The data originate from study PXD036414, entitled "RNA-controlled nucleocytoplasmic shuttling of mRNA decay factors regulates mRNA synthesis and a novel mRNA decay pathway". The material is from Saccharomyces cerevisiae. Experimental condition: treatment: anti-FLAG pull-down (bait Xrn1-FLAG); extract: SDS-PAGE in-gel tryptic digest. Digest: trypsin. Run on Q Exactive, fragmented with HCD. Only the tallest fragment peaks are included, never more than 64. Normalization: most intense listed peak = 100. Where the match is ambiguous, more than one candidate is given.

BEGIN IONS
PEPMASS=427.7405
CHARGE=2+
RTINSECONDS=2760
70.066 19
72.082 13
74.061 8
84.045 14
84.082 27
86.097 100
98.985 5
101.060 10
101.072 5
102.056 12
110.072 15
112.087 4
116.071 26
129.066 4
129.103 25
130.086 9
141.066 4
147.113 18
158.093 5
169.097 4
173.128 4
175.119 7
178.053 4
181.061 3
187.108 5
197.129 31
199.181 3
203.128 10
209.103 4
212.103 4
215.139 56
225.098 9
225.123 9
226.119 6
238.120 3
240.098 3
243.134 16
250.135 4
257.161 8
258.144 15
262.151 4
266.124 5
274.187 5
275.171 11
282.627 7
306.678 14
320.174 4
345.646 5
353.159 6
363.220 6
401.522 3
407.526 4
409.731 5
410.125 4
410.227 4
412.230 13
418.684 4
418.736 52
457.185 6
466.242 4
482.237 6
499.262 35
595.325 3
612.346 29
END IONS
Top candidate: ELLSHQK (prob. 0.98)
Modified residues: none
Formula: C37H63N11O12
Precursor mass error: +0.8 ppm
Explained intensity: 68%
Cleavages seen: 6 of 6
Measured neutral mass: 853.466 Da
Matched peaks:
86.097  imm. L/I
215.139  a2
418.736  parent-H2O 2+
499.262  y4
612.346  y5
84.082  imm. K-NH3
129.103  y1-H2O
147.113  y1
243.134  b2
110.072  imm. H
258.144  y2-NH3
306.678  y5 2+
84.045  imm. E-H2O
412.230  y3
102.056  a1
275.171  y2
225.098  int(SH)
130.086  y1-NH3
225.123  b2-H2O
257.161  y2-H2O
482.237  y4-NH3
363.220  y6 2+
353.159  int(SHQ)
101.072  imm. Q
266.124  int(HQ)
466.242  int(LSHQ)
250.135  y4 2+
595.325  y5-NH3